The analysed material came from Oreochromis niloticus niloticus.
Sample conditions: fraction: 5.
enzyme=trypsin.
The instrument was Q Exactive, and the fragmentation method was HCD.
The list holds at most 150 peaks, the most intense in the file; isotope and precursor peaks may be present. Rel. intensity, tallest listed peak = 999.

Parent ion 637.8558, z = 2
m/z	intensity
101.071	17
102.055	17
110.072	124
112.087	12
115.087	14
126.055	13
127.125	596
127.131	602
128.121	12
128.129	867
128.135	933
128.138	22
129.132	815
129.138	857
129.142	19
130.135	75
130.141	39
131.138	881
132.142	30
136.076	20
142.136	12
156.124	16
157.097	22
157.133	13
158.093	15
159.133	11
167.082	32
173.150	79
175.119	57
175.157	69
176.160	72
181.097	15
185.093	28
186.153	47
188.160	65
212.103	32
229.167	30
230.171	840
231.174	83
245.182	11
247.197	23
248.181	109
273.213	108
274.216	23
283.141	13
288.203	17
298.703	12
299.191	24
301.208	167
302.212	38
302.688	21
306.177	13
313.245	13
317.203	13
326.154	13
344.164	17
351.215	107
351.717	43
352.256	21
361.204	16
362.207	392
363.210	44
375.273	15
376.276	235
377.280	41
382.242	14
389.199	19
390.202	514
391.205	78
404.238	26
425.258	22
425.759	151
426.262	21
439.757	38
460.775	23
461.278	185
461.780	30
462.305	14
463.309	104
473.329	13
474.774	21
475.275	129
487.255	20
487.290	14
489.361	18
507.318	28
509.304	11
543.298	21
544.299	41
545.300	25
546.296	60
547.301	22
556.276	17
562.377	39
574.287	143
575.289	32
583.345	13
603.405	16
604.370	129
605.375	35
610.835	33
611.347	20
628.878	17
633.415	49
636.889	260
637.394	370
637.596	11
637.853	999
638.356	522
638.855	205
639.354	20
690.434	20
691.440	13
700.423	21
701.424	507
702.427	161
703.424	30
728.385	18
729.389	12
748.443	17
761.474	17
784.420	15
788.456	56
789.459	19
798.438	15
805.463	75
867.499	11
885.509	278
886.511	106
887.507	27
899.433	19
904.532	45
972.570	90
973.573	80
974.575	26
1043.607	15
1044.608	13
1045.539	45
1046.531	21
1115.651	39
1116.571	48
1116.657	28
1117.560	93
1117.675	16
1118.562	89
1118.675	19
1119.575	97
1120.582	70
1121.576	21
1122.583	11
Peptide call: [TMT6plex]-C[Carbamidomethyl]PSPPMK[TMT6plex] - near certain, 99%
Modified residues: a TMT 6/10/11-plex tag on the N-terminus, carbamidomethylation on C1 and a TMT 6/10/11-plex tag on K7
Calculated monoisotopic mass: 1273.6928 Da
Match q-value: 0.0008
Protein: Palmitoyl-protein thioesterase 1 (PPT1, I3K7T1)
Species: Oreochromis niloticus
Fragment ions:
376.276 y1
507.318 y2
604.370 y3
701.424 y4
351.215 y4 2+
788.456 y5
885.509 y6
390.202 b1
487.255 b2
574.287 b3
899.433 b6
867.499 y6-H2O
556.276 b3-H2O
362.207 a1
546.296 a3
637.853 precursor 2+
326.154 PPM internal
230.171 whole tag
127.125 reporter ion
127.131 reporter ion
128.129 reporter ion
128.135 reporter ion
128.138 reporter ion
129.132 reporter ion
129.138 reporter ion
129.142 reporter ion
130.135 reporter ion
130.141 reporter ion
131.138 reporter ion
132.142 reporter ion isotope
231.174 whole tag isotope
351.717 y4 2+ isotope
363.210 a1 isotope
377.280 y1 isotope
391.205 b1 isotope
547.301 a3 isotope
575.289 b3 isotope
605.375 y3 isotope
638.356 precursor 2+ isotope
638.855 precursor 2+ 2nd isotope
639.354 precursor 2+ 3rd isotope
702.427 y4 isotope
703.424 y4 2nd isotope
789.459 y5 isotope
886.511 y6 isotope
887.507 y6 2nd isotope